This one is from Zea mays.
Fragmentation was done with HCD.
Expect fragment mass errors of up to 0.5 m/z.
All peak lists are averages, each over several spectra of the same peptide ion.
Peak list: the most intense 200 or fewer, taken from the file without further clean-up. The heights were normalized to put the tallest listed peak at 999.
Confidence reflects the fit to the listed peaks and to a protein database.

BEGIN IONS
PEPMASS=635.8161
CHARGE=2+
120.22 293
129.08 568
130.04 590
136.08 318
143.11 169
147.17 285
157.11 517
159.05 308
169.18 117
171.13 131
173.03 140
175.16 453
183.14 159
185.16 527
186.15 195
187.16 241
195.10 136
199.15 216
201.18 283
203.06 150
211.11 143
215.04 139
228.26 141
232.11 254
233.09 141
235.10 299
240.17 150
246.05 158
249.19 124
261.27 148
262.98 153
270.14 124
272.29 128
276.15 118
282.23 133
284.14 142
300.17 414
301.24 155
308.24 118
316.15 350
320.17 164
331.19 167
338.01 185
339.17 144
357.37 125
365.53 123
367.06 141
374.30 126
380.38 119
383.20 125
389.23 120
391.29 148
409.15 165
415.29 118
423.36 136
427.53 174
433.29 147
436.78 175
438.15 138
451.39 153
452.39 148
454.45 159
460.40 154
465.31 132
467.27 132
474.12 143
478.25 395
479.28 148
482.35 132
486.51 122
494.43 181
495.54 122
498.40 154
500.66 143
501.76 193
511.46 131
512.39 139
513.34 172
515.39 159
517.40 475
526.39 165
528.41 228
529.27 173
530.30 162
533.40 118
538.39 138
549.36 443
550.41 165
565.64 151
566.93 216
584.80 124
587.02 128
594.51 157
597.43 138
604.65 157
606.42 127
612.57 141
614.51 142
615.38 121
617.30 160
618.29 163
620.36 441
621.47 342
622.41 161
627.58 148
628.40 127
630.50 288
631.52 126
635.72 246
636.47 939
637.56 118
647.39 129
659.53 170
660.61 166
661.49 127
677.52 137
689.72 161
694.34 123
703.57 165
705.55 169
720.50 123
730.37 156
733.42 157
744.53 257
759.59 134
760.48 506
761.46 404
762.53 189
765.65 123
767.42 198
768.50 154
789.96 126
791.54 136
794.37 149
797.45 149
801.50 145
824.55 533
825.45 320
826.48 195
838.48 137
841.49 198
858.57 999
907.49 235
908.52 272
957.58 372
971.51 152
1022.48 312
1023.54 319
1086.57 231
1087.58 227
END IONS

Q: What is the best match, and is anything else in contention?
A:
#1 IADFGM(ox)AAFVGR [confident]

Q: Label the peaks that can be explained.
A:
  175.16 y1
  232.11 y2
  331.19 y3
  478.25 y4
  549.36 y5
  620.36 y6
  767.42 y7
  824.55 y8
  971.51 y9
  1086.57 y10
  185.16 b2
  300.17 b3
  157.11 a2
  272.29 a3
  479.28 y4 isotope
  550.41 y5 isotope
  825.45 y8 isotope

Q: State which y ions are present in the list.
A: y1, y2, y3, y4, y5, y6, y7, y8, y9 and y10.

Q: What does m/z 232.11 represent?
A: The ion y2 gives the peak at m/z 232.11; it corresponds to the last 2 residues (GR), charge 1+.